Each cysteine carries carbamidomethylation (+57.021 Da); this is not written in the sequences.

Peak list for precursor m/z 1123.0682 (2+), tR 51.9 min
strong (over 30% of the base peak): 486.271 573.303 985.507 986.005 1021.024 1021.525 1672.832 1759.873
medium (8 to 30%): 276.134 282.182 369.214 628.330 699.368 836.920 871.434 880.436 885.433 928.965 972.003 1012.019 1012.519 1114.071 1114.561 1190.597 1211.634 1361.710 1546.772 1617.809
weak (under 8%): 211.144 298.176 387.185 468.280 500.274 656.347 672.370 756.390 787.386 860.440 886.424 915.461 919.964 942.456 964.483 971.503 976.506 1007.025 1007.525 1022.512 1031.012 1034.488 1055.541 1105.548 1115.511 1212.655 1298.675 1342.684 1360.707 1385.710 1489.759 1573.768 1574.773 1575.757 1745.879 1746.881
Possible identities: {"ALSDLQAGEGLRSSGMVSPLAW": "99%"}
Chemical formula: C97H157N27O32S; Theoretical neutral mass: 2244.1209 Da; Order taken from the database: A1-L2, S3-D4, G15-M16
Peak assignments: 486.271 is y4, 1021.525 is b21^2 M+1, 573.303 is y5, 1021.024 is b21^2, 986.005 is b20^2 M+1, 1672.832 is b17, 1759.873 is b18, 985.507 is b20^2, 1114.561 is precursor-NH3^2, 1012.519 is b21-NH3^2, 369.214 is internal-SPLA, 880.436 is b18^2, 282.182 is internal-PLA, 699.368 is b7, 1114.071 is precursor-H2O^2, 1546.772 is y15, 628.330 is b6, 1012.019 is b21-H2O^2, 928.965 is b19^2, 885.433 is b9, 276.134 is y2, 836.920 is b17^2, 871.434 is b18-H2O^2, 1190.597 is y11, 1617.809 is y16, 1211.634 is b12, 1361.710 is y13 M+1, 298.176 is internal-SPL, 1574.773 is b16 M+1, 1360.707 is y13, 1055.541 is b11, 500.274 is b5, 1385.710 is b14, 1573.768 is b16, 211.144 is internal-PL, 672.370 is y6, 387.185 is b4, 976.506 is b20-H2O^2, 860.440 is y8, 1034.488 is y10, 919.964 is b19-H2O^2, 1746.881 is y17 M+1, 1031.012 is y20^2, 1298.675 is b13, 1342.684 is y13-H2O, 1489.759 is y14, 787.386 is b16^2, 1745.879 is y17, 756.390 is b8, 942.456 is b10

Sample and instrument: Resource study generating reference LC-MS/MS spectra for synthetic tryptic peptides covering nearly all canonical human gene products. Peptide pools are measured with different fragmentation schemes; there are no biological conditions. Experimental condition: run type: standard. Fragmentation | HCD. Material: synthetic peptides.